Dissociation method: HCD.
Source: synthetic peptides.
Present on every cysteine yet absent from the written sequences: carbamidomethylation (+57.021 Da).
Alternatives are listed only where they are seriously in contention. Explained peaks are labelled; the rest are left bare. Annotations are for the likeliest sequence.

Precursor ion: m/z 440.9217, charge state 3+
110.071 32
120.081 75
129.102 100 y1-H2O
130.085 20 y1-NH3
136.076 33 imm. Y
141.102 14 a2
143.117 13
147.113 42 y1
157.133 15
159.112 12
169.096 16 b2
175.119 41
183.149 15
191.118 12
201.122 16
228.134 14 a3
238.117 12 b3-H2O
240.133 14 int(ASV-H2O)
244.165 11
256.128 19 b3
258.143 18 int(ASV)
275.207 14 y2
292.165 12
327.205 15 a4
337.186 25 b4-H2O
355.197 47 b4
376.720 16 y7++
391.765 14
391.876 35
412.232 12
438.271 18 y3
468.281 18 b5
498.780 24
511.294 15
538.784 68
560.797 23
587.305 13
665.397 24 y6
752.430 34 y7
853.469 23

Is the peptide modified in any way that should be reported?
No reportable modification.

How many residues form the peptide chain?
13 residues in total.

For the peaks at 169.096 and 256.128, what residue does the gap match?
The two peaks differ by 87.032; this matches serine (S), residue mass 87.032.

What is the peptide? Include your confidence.
PASVITSGGIYKK 99%